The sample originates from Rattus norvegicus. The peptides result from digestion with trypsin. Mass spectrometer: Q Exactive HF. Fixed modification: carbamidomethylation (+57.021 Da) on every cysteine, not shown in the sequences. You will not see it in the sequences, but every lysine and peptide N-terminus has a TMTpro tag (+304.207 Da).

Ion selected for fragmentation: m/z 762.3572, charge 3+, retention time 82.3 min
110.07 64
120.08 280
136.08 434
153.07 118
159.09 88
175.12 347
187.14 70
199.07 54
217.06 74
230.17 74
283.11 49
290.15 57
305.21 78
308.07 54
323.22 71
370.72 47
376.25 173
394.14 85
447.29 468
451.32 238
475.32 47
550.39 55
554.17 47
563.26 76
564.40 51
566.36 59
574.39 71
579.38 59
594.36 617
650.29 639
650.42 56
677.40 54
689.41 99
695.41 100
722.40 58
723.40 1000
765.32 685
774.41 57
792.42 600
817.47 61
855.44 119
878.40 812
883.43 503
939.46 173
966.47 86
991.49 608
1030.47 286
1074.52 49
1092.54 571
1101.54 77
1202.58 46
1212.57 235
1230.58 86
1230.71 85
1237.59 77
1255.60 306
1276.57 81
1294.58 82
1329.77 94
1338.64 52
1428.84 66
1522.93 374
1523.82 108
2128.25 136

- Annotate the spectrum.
  175.12 -> y1, 290.15 -> y2, 563.26 -> y4, 650.29 -> y5, 765.32 -> y6, 878.40 -> y7, 991.49 -> y8, 1092.54 -> y9, 1255.60 -> y10, 376.25 -> b1, 447.29 -> b2, 594.36 -> b3, 723.40 -> b4, 883.43 -> b5, 1030.47 -> b6, 1294.58 -> b8, 1074.52 -> y9-H2O, 1237.59 -> y10-H2O, 1338.64 -> y11-CH4SO, 966.47 -> b6-CH4SO, 1230.58 -> b8-CH4SO, 1276.57 -> b8-H2O, 566.36 -> a3, 695.41 -> a4, 855.44 -> a5, 308.07 -> CM[+15.9949] internal, 120.08 -> imm. F, 136.08 -> imm. Y, 305.21 -> tag ion

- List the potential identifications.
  {"AAFECM[+15.9949]YTLLDSCLDR": "very strong"}